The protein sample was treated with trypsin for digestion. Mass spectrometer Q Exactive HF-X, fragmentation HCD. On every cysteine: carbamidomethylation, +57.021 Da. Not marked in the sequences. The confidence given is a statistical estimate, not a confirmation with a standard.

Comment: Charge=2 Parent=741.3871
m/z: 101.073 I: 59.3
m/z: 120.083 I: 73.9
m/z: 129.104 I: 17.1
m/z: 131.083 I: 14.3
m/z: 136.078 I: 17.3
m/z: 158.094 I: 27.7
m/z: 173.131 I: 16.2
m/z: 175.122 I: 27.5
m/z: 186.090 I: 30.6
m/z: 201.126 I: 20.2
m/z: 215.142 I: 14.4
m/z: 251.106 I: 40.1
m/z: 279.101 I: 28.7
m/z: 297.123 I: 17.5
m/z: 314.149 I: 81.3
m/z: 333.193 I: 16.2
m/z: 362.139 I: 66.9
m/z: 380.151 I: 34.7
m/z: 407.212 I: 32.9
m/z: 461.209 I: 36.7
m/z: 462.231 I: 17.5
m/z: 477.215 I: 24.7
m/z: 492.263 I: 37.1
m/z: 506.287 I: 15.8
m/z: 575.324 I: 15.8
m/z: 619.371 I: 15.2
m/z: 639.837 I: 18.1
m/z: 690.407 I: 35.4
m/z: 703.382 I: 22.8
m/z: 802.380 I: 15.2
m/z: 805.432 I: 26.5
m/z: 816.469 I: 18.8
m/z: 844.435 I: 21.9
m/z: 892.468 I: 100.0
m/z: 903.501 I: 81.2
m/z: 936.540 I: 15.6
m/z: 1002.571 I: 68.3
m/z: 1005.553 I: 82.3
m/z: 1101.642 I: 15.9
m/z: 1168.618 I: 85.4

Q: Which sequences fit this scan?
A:
  NAQYLSDALVTMR [0.99]

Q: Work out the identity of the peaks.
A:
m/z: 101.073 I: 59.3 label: immonium Q
m/z: 120.083 I: 73.9 label: n/a
m/z: 129.104 I: 17.1 label: n/a
m/z: 131.083 I: 14.3 label: n/a
m/z: 136.078 I: 17.3 label: immonium Y
m/z: 158.094 I: 27.7 label: a2
m/z: 173.131 I: 16.2 label: internal-LS-28
m/z: 175.122 I: 27.5 label: y1
m/z: 186.090 I: 30.6 label: b2
m/z: 201.126 I: 20.2 label: internal-LS
m/z: 215.142 I: 14.4 label: n/a
m/z: 251.106 I: 40.1 label: n/a
m/z: 279.101 I: 28.7 label: n/a
m/z: 297.123 I: 17.5 label: b3-17
m/z: 314.149 I: 81.3 label: b3
m/z: 333.193 I: 16.2 label: n/a
m/z: 362.139 I: 66.9 label: n/a
m/z: 380.151 I: 34.7 label: n/a
m/z: 407.212 I: 32.9 label: y3
m/z: 461.209 I: 36.7 label: n/a
m/z: 462.231 I: 17.5 label: n/a
m/z: 477.215 I: 24.7 label: b4
m/z: 492.263 I: 37.1 label: n/a
m/z: 506.287 I: 15.8 label: y4
m/z: 575.324 I: 15.8 label: n/a
m/z: 619.371 I: 15.2 label: y5
m/z: 639.837 I: 18.1 label: y11-18^2
m/z: 690.407 I: 35.4 label: y6
m/z: 703.382 I: 22.8 label: n/a
m/z: 802.380 I: 15.2 label: n/a
m/z: 805.432 I: 26.5 label: y7
m/z: 816.469 I: 18.8 label: n/a
m/z: 844.435 I: 21.9 label: n/a
m/z: 892.468 I: 100.0 label: y8
m/z: 903.501 I: 81.2 label: n/a
m/z: 936.540 I: 15.6 label: n/a
m/z: 1002.571 I: 68.3 label: n/a
m/z: 1005.553 I: 82.3 label: y9
m/z: 1101.642 I: 15.9 label: n/a
m/z: 1168.618 I: 85.4 label: y10

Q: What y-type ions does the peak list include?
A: y1, y3, y4, y5, y6, y7, y8, y9 and y10.

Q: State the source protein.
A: Endonuclease MutS2 (mutS2, A0AAW9JPK1, Carnobacterium maltaromaticum), residues 180 to 192.

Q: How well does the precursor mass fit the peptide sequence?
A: Calculated m/z: 741.3745; error: +17.0 ppm.

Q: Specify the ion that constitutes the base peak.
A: You are looking at y8 at m/z 892.468, which corresponds to the last 8 residues (SDALVTMR), charge 1+.